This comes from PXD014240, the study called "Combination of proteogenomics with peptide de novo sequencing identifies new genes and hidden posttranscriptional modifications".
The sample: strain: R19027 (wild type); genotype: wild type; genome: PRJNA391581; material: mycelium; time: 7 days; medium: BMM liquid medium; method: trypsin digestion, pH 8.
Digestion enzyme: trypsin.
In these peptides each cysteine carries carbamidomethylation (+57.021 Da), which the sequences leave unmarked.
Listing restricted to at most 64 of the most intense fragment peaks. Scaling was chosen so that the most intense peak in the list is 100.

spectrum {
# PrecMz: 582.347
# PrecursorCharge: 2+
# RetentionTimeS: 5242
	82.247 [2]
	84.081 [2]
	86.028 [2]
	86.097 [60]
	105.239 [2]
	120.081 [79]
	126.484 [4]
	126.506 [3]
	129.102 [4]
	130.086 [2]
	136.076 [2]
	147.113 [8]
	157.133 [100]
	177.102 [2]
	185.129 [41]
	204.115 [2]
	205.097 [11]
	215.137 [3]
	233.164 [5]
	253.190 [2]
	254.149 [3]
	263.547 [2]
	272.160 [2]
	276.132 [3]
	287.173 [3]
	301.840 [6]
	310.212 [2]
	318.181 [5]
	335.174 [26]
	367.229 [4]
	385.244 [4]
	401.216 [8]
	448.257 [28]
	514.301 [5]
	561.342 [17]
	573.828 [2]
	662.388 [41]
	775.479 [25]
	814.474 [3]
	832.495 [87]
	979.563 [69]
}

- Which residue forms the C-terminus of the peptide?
  K, lysine.

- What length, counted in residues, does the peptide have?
  11 amino acid residues.

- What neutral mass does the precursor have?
  That works out to 1162.679 Da: (m/z − 1.00728) × 2.

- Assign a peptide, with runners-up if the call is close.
  ALFGLTILGMK
ID confidence: confident, 99%

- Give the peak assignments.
  - 84.081: Imm-K-NH3
- 86.097: Imm-L/I
- 120.081: Imm-F
- 129.102: y1-H2O
- 130.086: y1-NH3
- 147.113: y1
- 157.133: a2
- 177.102: internal-FG-CO
- 185.129: b2
- 205.097: internal-FG
- 215.137: internal-LT
- 254.149: internal-GLT-H2O
- 272.160: internal-GLT
- 318.181: internal-LFG
- 335.174: y3
- 385.244: internal-GLTI
- 448.257: y4
- 561.342: y5
- 573.828: precursor-NH3(2+)
- 662.388: y6
- 775.479: y7
- 832.495: y8
- 979.563: y9